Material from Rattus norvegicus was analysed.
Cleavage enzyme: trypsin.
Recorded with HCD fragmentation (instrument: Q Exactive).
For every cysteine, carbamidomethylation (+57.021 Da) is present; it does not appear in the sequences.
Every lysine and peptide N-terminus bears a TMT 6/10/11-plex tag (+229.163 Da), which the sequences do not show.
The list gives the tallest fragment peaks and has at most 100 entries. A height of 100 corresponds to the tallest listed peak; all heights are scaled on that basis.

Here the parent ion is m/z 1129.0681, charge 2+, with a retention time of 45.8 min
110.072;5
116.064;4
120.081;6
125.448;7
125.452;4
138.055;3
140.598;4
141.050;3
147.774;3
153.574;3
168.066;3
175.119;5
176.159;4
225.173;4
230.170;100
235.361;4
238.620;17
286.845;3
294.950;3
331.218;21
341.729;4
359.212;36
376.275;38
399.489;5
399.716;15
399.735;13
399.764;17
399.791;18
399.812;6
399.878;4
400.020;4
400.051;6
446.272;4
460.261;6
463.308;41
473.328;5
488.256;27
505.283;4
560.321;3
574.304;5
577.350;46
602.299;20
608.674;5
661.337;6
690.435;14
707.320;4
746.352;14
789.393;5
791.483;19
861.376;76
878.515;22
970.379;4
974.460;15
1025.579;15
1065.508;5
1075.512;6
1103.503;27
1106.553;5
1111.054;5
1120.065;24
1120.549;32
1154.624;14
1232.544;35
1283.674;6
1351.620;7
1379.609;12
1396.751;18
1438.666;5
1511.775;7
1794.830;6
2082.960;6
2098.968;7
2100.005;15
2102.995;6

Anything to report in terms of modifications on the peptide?
Modifications to report: none.

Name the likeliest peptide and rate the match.
EENSGDLEEFSTLNSK - near certain

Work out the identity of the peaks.
376.275 y1+, 463.308 y2+, 577.350 y3+, 690.435 y4+, 791.483 y5+, 878.515 y6+, 1025.579 y7+, 1154.624 y8+, 1283.674 y9+, 1396.751 y10+, 1511.775 y11+, 359.212 b1+, 488.256 b2+, 602.299 b3+, 746.352 b5+, 861.376 b6+, 974.460 b7+, 1103.503 b8+, 1232.544 b9+, 1379.609 b10+, 1794.830 b14+, 560.321 y3-NH3+, 331.218 a1+, 460.261 a2+, 574.304 a3+, 1075.512 a8+, 1351.620 a10+, 1120.065 p-H2O++, 1120.549 p-NH3++, 120.081 F immonium, 230.170 tag ion

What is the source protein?
Biorientation of chromosomes in cell division 1-like 1 (Bod1l1, M0RC54), residues 2755 to 2770; the same sequence is also encoded elsewhere (other genes: 1).

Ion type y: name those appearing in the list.
y1, y2, y3, y4, y5, y6, y7, y8, y9, y10 and y11.

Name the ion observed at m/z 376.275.
m/z: 376.275 | Ion: y1+ | Description: the last residue (K), charge 1+